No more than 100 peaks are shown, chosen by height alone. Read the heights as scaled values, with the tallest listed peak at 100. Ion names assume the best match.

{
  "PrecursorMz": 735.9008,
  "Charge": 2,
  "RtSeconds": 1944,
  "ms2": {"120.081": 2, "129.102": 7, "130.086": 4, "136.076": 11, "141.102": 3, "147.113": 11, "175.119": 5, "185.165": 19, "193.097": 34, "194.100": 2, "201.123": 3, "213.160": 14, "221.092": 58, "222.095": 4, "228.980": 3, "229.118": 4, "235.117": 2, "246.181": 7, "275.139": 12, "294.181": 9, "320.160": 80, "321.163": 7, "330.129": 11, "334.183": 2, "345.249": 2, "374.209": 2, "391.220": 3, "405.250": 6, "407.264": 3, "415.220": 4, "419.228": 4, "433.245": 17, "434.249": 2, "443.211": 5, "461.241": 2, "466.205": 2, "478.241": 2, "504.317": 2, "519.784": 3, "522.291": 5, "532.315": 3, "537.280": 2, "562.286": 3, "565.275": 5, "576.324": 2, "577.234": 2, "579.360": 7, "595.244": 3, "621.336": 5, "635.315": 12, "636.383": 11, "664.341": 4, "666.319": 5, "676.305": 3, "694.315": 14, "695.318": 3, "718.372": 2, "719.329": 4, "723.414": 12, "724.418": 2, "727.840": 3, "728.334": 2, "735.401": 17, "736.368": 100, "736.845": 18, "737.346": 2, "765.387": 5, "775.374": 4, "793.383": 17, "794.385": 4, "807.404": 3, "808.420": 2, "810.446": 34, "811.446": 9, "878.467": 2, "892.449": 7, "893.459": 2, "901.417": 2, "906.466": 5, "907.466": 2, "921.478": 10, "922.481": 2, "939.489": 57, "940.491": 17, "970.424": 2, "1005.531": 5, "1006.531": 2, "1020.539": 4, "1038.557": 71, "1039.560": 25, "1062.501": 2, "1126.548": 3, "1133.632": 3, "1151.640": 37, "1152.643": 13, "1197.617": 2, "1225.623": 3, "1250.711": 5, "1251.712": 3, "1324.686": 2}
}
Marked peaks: 147.113 [y1], 246.181 [y2], 345.249 [y3], 579.360 [y5], 636.383 [y6], 723.414 [y7], 810.446 [y8], 939.489 [y9], 1038.557 [y10], 519.784 [y10^2], 1151.640 [y11], 576.324 [y11^2], 1250.711 [y12], 221.092 [b2], 320.160 [b3], 433.245 [b4], 532.315 [b5], 892.449 [b9], 1126.548 [b11], 1225.623 [b12], 1324.686 [b13], 129.102 [y1-H2O], 130.086 [y1-NH3], 921.478 [y9-H2O], 461.241 [y9-H2O^2], 1020.539 [y10-H2O], 1133.632 [y11-H2O], 193.097 [a2], 405.250 [a4], 504.317 [a5], 185.165 [int VI-CO], 201.123 [int VE-CO], 213.160 [int VI], 229.118 [int VE], 235.117 [int PH], 136.076 [imm(Y)], 194.100 [a2 M+1], 222.095 [b2 M+1], 321.163 [b3 M+1], 434.249 [b4 M+1], 724.418 [y7 M+1], 811.446 [y8 M+1], 893.459 [b9 M+1], 922.481 [y9-H2O M+1], 940.491 [y9 M+1], 1039.560 [y10 M+1], 1152.643 [y11 M+1], 1251.712 [y12 M+1]
Putative peptide: GYVIVESSGPHVVK
Conf.: 99%
Modifications: none
Mass error: -0.5 ppm
Matched intensity: 65%
Backbone bonds with an ion: 11 of 13
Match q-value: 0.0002
Measured neutral mass: 1469.787 Da
Order not shown by the fragments: G1-Y2, P10-H11

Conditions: Recorded for this sample: organism: Metallosphaera javensis and Candidatus Micrarchaeota ARM-1; material: whole cells; treatment: co-culture with symbiont ARM-1. The protease here was trypsin. Measured on Orbitrap Exploris 480 (HCD).